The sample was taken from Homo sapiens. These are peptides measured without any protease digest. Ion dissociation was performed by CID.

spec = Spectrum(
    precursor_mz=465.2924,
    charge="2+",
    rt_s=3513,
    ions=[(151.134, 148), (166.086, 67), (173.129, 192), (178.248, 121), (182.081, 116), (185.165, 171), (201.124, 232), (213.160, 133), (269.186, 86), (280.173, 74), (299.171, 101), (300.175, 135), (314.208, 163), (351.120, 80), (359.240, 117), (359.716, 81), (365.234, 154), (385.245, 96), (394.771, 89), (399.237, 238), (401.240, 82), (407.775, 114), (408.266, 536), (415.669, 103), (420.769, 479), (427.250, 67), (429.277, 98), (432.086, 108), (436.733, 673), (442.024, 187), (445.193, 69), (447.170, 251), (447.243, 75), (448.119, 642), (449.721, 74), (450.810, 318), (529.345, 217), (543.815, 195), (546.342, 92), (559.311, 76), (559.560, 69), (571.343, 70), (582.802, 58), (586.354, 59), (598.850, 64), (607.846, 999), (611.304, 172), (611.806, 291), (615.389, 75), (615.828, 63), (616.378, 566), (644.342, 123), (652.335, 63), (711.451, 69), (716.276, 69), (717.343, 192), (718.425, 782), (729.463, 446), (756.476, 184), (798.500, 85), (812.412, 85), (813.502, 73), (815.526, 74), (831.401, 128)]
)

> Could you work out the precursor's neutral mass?
The calculation (m/z − 1.00728) × 2 returns 928.570 Da.

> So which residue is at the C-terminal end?
Alanine [A].

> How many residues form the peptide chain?
9 residues long.

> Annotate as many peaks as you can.
y3 +IRA at 359.240; y5 +GI at 529.345; y6 +S at 616.378; y7 +I at 729.463; y7(2+) at 365.234; b2 +SL at 201.124; b3 +I at 314.208; b4 +S at 401.240; b6 +GI at 571.343; b8(2+) +IR at 420.769; y7-18 at 711.451; a2 at 173.129

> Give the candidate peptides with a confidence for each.
SLISGIIRA
Estimated confidence: 99%

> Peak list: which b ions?
b2, b3, b4, b6 and b8.

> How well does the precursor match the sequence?
Using the theoretical m/z of 465.2926, one obtains an error of -0.3 ppm.

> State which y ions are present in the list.
y3, y5, y6 and y7.

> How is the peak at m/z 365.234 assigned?
That's y7(2+) at m/z 365.234, in other words the last 7 residues (ISGIIRA), charge 2+.